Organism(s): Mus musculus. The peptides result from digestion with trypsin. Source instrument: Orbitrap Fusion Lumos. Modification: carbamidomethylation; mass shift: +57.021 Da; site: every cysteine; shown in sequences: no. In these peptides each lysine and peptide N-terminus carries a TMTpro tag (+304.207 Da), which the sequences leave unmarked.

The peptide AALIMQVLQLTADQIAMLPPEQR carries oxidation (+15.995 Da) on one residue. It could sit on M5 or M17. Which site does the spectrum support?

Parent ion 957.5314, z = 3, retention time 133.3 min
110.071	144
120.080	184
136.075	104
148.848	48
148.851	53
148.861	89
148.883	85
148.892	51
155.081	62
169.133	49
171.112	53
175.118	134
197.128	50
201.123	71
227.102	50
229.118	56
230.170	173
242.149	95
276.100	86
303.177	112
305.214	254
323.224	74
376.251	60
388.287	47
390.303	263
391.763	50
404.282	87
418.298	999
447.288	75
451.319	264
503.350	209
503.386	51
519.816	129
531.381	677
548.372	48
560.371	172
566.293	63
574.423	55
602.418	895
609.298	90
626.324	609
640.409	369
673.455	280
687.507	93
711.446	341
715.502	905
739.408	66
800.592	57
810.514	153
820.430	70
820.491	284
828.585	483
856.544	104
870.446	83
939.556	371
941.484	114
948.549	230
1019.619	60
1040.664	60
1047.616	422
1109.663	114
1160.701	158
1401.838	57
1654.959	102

The assignment to M5 agrees with b5 at 820.491, b6 at 948.549 and b7 at 1047.616, while the assignment to M17 does not. The modification is placed on M5, which gives AALIM(ox)QVLQLTADQIAMLPPEQR.

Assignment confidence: confident
Fragment ions: 175.118 y1, 303.177 y2, 305.214 tag ion, 376.251 b1, 447.288 b2, 560.371 b3, 609.298 y5-NH3, 626.324 y5, 673.455 b4, 739.408 y6, 820.491 b5, 870.446 y7, 941.484 y8, 948.549 b6, 1019.619 a7, 1047.616 b7, 1160.701 b8, 1401.838 b10